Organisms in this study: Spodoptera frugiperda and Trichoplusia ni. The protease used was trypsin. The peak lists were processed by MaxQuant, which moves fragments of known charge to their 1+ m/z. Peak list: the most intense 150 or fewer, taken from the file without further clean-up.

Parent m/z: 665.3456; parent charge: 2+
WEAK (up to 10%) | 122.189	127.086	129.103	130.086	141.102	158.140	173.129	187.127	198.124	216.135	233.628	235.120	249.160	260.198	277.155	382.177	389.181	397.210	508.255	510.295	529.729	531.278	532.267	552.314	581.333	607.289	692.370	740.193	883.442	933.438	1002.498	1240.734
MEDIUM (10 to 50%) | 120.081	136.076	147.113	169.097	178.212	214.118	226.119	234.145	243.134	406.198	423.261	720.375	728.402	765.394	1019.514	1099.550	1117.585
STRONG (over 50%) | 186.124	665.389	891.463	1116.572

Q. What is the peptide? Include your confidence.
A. NVPQYFALYSK (almost certain)

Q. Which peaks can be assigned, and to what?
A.
120.081: imm(F)
129.103: y1-H2O
130.086: y1-NH3
136.076: imm(Y)
147.113: y1
186.124: a2
187.127: a2 13C
198.124: internal-PQ-CO
214.118: b2
216.135: y2-H2O
226.119: internal-PQ
234.145: y2
249.160: internal-LY-CO
277.155: internal-LY
382.177: internal-YFA
389.181: internal-PQY
397.210: y3
510.295: y4
581.333: y5
607.289: internal-PQYFA
720.375: internal-PQYFAL
728.402: y6
891.463: y7
1002.498: y8-NH3
1019.514: y8
1099.550: y9-NH3
1116.572: y9
1117.585: y9 13C

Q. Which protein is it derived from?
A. Protein chiffon isoform X1 (LOC113501735, A0A7E5WDJ5, Trichoplusia ni), residues 563 to 573.